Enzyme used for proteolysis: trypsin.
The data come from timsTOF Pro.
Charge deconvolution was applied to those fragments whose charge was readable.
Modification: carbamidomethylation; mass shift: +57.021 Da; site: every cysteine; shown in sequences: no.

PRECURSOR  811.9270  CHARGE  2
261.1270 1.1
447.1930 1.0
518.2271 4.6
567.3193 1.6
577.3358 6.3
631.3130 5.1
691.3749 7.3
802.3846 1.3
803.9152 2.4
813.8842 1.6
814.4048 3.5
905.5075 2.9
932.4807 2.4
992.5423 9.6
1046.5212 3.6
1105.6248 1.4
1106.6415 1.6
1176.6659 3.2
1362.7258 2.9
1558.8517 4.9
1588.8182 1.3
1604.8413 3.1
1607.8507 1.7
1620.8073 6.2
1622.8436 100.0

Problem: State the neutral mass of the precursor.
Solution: 1621.839 Da, i.e. (m/z − 1.00728) × 2.

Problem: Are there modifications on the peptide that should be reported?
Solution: Yes, specifically oxidation on M1 and hydroxyisobutyrylation on K8.

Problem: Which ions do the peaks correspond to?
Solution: y5+ at 577.3358; y6+ +N at 691.3749; y7+ +K[hydroxyisobutyryl] at 905.5075; y8+ +S at 992.5423; y9+ +L at 1105.6248; y10+ +A at 1176.6659; y12+ +GE at 1362.7258; b2+ +M[Oxidation]L at 261.1270; b4+ +GE at 447.1930; b5+ +A at 518.2271; b6+ +L at 631.3130; b8+ +SK[hydroxyisobutyryl] at 932.4807; b9+ +N at 1046.5212; parent+ at 1622.8436

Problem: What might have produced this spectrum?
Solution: M[Oxidation]LGEALSK[hydroxyisobutyryl]NPGYIK
Conf.: 90%
Close rivals: nothing close

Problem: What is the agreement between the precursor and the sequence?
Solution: Using the theoretical m/z of 811.9265, one obtains an error of +0.6 ppm.

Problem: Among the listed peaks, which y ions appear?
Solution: y5, y6, y7, y8, y9, y10 and y12.

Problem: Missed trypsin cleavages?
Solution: The peptide contains none.

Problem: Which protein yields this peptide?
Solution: Prohibitin-2 (Phb2, O35129), residues 237 to 250.